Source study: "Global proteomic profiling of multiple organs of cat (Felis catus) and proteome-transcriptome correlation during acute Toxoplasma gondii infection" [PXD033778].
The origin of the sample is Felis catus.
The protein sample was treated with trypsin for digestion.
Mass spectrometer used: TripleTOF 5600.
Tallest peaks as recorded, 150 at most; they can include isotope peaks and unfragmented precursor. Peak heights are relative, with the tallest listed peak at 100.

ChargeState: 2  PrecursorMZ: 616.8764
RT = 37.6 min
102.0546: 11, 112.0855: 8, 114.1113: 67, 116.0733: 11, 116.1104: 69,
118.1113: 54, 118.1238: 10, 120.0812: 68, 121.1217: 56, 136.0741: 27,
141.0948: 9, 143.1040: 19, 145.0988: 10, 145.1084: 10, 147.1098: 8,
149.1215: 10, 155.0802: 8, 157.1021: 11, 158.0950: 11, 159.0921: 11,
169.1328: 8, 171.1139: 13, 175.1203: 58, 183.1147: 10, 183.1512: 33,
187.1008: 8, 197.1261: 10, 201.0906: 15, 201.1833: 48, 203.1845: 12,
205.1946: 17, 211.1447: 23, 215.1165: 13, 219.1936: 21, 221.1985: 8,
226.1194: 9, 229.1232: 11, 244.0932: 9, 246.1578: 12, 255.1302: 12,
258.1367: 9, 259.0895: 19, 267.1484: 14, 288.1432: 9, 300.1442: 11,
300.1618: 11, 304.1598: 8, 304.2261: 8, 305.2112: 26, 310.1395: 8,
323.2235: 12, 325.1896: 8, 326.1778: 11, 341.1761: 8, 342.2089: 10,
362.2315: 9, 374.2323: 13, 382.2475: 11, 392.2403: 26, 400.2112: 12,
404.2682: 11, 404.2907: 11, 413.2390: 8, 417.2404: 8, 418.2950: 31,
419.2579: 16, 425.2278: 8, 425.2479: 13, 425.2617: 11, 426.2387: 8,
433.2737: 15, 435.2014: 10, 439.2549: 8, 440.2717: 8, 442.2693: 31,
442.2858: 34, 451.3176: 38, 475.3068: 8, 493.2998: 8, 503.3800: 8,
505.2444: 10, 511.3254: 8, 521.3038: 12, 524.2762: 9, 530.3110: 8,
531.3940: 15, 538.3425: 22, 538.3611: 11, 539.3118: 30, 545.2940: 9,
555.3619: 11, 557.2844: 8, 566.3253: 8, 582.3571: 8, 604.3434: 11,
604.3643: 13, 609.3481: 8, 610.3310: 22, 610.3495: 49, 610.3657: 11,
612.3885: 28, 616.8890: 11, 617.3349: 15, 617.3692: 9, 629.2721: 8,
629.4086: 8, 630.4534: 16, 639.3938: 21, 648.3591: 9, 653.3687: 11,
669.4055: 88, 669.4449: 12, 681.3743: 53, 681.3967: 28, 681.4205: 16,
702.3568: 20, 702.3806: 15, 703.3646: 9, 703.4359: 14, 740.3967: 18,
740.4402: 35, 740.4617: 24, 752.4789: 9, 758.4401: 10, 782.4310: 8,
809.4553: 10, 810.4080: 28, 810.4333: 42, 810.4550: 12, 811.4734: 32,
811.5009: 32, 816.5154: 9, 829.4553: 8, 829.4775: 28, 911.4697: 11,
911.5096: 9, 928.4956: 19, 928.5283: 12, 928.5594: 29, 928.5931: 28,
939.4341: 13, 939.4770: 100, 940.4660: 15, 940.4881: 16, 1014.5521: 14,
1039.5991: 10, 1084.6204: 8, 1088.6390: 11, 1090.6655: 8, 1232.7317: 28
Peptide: [+304.2054]-VAEVLLER
Probability: 0.90
Next best: -
Formula: C48[13C]7H97N14[15N]O16
Monoisotopic mass: 1231.7443 Da
Precursor mass error: -4.9 ppm
Backbone bonds with an ion: 7 of 7
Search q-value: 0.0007
From protein: Ankyrin 1 (ANK1, A0ABI8A0S6)
Residues: 584-591
Measured neutral mass: 1231.738 Da
Order taken from the database: none
Marked peaks: {"116.1104": "reporter", "114.1113": "reporter", "175.1203": "y1", "121.1217": "reporter", "118.1113": "reporter", "740.4402": "y6-H2O", "811.4734": "y7-H2O", "829.4775": "y7", "703.4359": "b4", "604.3643": "b3", "400.2112": "y3-NH3", "404.2907": "b1", "102.0546": "immonium E", "158.0950": "y1-NH3", "758.4401": "y6", "816.5154": "b5", "304.1598": "y2", "629.4086": "y5", "417.2404": "y3"}